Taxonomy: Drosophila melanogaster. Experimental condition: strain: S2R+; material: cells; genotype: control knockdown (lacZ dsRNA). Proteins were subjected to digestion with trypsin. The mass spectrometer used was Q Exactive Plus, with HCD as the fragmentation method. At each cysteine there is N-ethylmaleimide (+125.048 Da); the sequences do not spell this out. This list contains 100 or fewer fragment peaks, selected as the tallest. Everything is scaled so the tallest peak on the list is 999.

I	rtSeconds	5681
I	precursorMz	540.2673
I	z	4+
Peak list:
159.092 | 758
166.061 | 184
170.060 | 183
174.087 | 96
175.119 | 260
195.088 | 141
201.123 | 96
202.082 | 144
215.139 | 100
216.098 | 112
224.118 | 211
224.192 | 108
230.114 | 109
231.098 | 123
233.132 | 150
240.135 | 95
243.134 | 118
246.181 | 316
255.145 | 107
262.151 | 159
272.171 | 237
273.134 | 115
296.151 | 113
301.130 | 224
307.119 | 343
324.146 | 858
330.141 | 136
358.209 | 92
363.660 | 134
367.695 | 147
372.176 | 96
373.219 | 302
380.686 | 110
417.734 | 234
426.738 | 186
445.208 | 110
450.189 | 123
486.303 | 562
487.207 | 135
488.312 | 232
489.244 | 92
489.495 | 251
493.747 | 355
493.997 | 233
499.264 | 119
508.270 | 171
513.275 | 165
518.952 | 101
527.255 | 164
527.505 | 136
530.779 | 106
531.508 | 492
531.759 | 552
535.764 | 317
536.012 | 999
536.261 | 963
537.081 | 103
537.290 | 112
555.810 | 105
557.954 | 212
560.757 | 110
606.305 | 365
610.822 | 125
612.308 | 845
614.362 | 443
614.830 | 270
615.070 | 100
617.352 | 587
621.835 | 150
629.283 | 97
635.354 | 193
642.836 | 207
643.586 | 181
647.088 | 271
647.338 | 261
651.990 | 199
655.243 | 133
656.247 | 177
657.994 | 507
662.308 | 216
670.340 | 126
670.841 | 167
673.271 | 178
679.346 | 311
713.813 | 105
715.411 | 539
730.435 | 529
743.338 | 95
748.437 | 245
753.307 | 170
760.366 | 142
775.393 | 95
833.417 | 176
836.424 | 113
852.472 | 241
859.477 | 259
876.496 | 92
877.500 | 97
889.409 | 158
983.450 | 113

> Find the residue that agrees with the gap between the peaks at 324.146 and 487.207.
The gap comes to 163.061. The residue that fits is tyrosine (Y), residue mass 163.063.

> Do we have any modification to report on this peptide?
No.

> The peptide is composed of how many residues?
Length: 17 residues.

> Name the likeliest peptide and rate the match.
WHYGEKDNLYHTQLTPR [0.99]

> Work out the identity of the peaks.
imm W 159.092 | y1 175.119 | LT internal 215.139 | TQ internal 230.114 | y2-NH3 255.145 | y2 272.171 | HY-CO internal 273.134 | a2 296.151 | HY internal 301.130 | b2 324.146 | y6^2 358.209 | y3 373.219 | y7-H2O^2 417.734 | y7^2 426.738 | b7-NH3^2 450.189 | y4 486.303 | b3 487.207 | y16^4 493.747 | y16^4 isotope 493.997 | y8-H2O^2 499.264 | y8^2 508.270 | parent-H2O^4 535.764 | parent-NH3^4 536.012 | parent-NH3^4 isotope 536.261 | y9-H2O^2 555.810 | y14^3 557.954 | y15^3 612.308 | y5 614.362 | y10^2 621.835 | y16^3 657.994 | y11-H2O^2 670.340 | y11-H2O^2 isotope 670.841 | b5 673.271 | y11^2 679.346 | b11-NH3^2 713.813 | y6 715.411 | y14^2 836.424 | y7 852.472
Probably co-isolated: M(+15.99)LKENQEIELEVK/3 at m/z 540.28, with y2 246.181 | y5 617.352 | y6 730.435 | b6 760.366 | y7 859.477 | b7 889.409